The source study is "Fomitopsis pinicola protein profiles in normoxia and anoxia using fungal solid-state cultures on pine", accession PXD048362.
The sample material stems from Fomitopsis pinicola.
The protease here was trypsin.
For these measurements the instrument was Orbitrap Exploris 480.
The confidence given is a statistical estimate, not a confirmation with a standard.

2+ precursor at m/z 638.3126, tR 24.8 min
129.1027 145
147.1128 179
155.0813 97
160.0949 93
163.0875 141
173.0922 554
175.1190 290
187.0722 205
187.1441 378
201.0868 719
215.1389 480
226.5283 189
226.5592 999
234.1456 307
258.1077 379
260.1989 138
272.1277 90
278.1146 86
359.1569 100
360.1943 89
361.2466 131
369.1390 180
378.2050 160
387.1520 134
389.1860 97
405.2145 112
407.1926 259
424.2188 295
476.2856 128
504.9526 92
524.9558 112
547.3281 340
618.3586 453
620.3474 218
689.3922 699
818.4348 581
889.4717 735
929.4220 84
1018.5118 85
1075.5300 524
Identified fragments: a(2) at 173.0922 | y(1) at 175.1190 | int. EG at 187.0722 | int. TI-CO at 187.1441 | b(2) at 201.0868 | int. TI at 215.1389 | b(3) at 258.1077 | a(4) at 359.1569 | b(4)-H2O at 369.1390 | b(4) at 387.1520 | y(4) at 476.2856 | y(5) at 547.3281 | y(6) at 618.3586 | y(7) at 689.3922 | y(8) at 818.4348 | y(9) at 889.4717 | y(10) at 1018.5118 | y(11) at 1075.5300
Candidates, best first:
1) AEGEAEAAATISR [0.99]
Modifications: none
Chemical formula: C51H86N16O22
Monoisotopic mass: 1274.6103 Da
Mass error: +0.3 ppm
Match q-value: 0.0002
Measured neutral mass: 1274.611 Da
Residues whose order the peaks leave open: A1-E2, T10-S12